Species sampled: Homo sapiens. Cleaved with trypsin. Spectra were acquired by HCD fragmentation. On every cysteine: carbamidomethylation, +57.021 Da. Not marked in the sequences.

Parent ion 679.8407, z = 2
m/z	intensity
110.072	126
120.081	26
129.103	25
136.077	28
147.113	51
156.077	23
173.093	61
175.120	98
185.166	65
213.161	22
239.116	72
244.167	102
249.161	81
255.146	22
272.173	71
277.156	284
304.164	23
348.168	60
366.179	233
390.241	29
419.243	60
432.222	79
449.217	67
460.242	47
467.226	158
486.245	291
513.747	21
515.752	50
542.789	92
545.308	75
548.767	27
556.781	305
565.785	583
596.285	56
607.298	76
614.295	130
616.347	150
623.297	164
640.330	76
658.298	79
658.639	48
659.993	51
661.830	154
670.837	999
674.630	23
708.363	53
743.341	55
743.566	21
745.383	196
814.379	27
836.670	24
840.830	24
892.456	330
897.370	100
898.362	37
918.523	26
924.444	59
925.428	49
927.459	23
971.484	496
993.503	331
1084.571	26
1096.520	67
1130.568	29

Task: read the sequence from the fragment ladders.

The precursor m/z of 679.8407 at charge 2+ translates to a neutral mass of 1357.667 Da.

y ladder, read from the C-terminal end, beginning with water plus a proton (19.018):
y1 175.120: +156.102 = R
y2 304.164: +129.044 = E
y3 432.222: +128.058 = Q
y4 545.308: +113.086 = L/I
y5 616.347: +71.039 = A
y6 745.383: +129.036 = E
y7 892.456: +147.073 = F
y8 993.503: +101.047 = T
y9 1130.568: +137.065 = H
The last y ion falls 228.11 short of MH+, which corresponds to a gap that fits D + L/I, or E + V, or M + P (order open)

b series, reading in from the N-terminus, initial value a proton (1.007):
b? 366.179: +365.172 = a stretch of undetermined residues
b? 467.226: +101.047 = T
b? 614.295: +147.069 = F
b? 743.341: +129.046 = E
b? 814.379: +71.038 = A
b? 927.459: +113.080 = L/I
Subtracting water and the last b ion from MH+: 413.20 = a stretch of undetermined residues

Putting the steps together: <228.11>HTFEALQER. This is not a full sequence. Any L could be I.

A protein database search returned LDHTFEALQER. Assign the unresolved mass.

228.11 Da is LD, whose residues add up to 228.111.
Peptide mass: 1357.663 Da (calculated).

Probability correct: 99%
Annotated peaks:
110.07,H immonium
120.08,F immonium
175.12,y1
239.12,internal HT
304.16,y2
348.17,b3-18
366.18,b3
432.22,y3
449.22,b4-18
467.23,b4
545.31,y4
556.78,y9-18(2+)
565.79,y9(2+)
596.29,b5-18
614.30,b5
616.35,y5
623.30,y10(2+)
670.84,prec-18(2+)
743.34,b6
745.38,y6
814.38,b7
892.46,y7
927.46,b8
993.50,y8
1130.57,y9